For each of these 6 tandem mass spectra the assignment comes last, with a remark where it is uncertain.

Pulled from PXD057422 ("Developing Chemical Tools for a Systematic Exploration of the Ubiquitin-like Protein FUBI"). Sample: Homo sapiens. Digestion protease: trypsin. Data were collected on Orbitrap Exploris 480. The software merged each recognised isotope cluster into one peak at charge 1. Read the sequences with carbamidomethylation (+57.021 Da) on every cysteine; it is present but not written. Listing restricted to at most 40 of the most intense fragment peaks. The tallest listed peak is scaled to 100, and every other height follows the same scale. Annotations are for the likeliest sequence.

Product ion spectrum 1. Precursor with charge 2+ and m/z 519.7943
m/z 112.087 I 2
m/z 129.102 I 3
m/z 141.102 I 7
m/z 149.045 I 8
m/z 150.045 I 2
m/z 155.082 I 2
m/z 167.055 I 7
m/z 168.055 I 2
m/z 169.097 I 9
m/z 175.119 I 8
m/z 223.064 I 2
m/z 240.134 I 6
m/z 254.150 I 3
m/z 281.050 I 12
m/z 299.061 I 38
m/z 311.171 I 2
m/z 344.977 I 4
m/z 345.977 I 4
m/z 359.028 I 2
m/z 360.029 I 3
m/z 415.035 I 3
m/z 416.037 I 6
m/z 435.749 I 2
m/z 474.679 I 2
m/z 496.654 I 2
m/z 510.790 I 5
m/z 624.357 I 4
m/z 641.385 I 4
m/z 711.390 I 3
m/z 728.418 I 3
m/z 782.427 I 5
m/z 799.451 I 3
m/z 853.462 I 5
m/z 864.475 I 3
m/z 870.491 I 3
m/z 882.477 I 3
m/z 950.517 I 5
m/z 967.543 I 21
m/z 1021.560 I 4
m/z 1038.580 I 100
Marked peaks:
mz,ion
1038.580,p
967.543,y9
169.097,b2
175.119,y1
141.102,a2
240.134,b3
853.462,y8-NH3
950.517,y9-NH3
782.427,y7-NH3
510.790,p-H2O^2
641.385,y5
624.357,y5-NH3
864.475,b9
870.491,y8
711.390,y6-NH3
728.418,y6
799.451,y7
311.171,b4
435.749,y8^2
112.087,immonium R-NH3
Possible peptides:
* APAASPNVRR, secure, 99%
Formula: C43H75N17O13
Bonds covered: 6 of 9
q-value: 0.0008
Order taken from the database: P6-R9

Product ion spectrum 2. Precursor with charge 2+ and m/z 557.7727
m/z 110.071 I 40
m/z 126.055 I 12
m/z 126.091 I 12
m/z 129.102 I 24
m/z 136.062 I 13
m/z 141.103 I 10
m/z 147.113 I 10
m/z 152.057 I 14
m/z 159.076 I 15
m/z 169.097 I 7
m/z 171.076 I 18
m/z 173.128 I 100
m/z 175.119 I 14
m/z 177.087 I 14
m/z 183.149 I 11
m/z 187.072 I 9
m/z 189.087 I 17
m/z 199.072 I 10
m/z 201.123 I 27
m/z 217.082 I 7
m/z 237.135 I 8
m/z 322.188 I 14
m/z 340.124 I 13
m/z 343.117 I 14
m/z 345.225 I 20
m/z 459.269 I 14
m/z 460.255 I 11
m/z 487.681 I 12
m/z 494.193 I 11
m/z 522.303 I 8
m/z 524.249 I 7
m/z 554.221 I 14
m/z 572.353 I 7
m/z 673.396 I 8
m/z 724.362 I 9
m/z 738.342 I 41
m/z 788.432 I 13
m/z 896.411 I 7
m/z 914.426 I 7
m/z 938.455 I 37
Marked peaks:
mz,ion
173.128,a2
110.071,immonium H
938.455,b9
201.123,b2
159.076,y2-H2O
177.087,y2
322.188,int(AIH)
340.124,int(HSD)
187.072,int(DA)
724.362,b7
522.303,b5
896.411,y9-H2O
914.426,y9
Possible peptides:
* TVAIHSDVDAS, favoured, 65%

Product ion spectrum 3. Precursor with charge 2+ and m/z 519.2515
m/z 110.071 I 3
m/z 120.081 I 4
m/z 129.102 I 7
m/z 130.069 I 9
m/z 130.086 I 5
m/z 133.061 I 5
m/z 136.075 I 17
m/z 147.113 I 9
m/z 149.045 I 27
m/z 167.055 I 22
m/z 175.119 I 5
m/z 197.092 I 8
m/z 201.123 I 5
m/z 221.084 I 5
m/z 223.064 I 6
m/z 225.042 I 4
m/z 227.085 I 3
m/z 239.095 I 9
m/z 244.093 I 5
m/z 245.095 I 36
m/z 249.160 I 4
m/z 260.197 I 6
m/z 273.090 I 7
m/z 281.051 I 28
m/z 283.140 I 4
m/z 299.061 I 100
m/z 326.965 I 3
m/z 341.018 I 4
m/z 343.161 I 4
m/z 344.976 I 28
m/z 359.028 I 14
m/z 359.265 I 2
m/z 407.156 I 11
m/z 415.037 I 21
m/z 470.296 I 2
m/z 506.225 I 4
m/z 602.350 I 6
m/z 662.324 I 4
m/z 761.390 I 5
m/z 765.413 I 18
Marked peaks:
mz,ion
245.095,a2
765.413,y6
136.075,immonium Y
407.156,int(YDQ)
147.113,y1
129.102,y1-H2O
273.090,b2
260.197,y2
602.350,y5
130.086,y1-NH3
506.225,int(YDQV)
343.161,int(DQV)
470.296,y4-NH3
359.265,y3
Possible peptides:
* [+26.0157]-DMYDQVLK, favoured, 70%

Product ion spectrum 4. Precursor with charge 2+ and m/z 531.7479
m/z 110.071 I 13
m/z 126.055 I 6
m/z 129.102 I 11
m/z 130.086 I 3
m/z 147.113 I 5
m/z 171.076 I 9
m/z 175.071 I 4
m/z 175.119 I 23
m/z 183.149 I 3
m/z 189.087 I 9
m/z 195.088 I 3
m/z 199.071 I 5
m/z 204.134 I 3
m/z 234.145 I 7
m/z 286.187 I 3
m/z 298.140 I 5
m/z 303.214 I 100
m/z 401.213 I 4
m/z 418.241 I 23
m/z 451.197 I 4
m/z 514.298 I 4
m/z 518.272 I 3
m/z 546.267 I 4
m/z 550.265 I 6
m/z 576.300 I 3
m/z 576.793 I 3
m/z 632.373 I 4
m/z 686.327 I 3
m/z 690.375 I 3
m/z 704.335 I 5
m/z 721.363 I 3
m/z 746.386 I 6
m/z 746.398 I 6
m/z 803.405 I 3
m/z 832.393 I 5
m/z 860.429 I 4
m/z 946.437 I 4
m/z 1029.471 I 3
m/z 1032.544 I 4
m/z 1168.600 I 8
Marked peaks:
mz,ion
129.102,y1-H2O
550.265,y5
746.386,y7
147.113,y1
451.197,y4
175.071,a2
860.429,y9
803.405,y8
204.134,y2
130.086,y1-NH3
Possible peptides:
* DSGGPVVCSGK, probable, 90%
Formula: C42H71N13O17S
Bonds covered: 7 of 10
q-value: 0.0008
Order taken from the database: D1-S2, P5-V6, C8-S9

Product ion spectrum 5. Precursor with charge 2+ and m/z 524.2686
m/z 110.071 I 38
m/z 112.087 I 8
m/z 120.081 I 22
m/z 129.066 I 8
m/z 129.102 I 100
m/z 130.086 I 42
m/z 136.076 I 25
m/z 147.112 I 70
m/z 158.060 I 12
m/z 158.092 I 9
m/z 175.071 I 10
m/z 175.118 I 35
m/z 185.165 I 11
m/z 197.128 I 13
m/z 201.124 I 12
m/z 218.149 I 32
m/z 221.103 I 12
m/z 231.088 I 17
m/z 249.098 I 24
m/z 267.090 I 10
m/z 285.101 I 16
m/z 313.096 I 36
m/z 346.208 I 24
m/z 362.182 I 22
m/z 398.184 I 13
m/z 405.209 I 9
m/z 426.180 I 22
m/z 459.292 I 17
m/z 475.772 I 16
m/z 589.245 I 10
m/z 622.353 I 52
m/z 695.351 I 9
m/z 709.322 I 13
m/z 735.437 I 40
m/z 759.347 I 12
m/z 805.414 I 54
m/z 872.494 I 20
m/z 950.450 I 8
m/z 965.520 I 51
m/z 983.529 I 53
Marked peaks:
mz,ion
129.102,y1-H2O
147.112,y1
622.353,y6
130.086,y1-NH3
735.437,y7
110.071,immonium H
313.096,b2
218.149,y2
136.076,immonium Y
249.098,b2-CH4SO
346.208,y4
426.180,b3
362.182,b3-CH4SO
872.494,y8
459.292,y5
285.101,a2
398.184,a3
759.347,b6
201.124,y2-NH3
589.245,b4
405.209,int(YLGA)
695.351,b6-CH4SO
129.066,int(GA)
Possible peptides:
* [+27.9949]-M[+15.9949]HLYLGAAK, probable, 90%
Formula: C47H74N12O13S
Bonds covered: 8 of 8
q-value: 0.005
Order taken from the database: none

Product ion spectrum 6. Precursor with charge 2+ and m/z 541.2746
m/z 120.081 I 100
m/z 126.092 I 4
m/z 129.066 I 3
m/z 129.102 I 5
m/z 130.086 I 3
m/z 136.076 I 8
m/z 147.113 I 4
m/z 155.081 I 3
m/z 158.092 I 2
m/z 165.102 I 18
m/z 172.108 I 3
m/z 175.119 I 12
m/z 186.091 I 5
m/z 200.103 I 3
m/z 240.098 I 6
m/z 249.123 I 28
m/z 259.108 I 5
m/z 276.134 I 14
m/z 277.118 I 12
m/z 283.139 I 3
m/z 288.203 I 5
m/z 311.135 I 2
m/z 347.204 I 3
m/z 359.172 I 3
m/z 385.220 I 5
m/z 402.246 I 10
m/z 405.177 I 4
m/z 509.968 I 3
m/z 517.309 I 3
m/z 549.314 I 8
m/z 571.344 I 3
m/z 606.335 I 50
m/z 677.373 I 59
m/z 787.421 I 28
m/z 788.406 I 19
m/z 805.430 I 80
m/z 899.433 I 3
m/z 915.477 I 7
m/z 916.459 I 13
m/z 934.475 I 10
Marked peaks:
mz,ion
120.081,immonium F
805.430,y7
677.373,y6
606.335,y5
249.123,a2
788.406,y7-NH3
276.134,int(AGF)
277.118,b2
175.119,y1
934.475,y8
402.246,y3
549.314,y4
259.108,b2-H2O
385.220,y3-NH3
288.203,y2
405.177,b3
129.066,int(AG)
200.103,int(QA)
172.108,int(QA-CO)
158.092,y1-NH3
Possible peptides:
* FQ[+0.9840]QAGFNLR, secure, 98%
Formula: C49H72N14O14
Bonds covered: 8 of 8
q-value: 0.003
Order taken from the database: none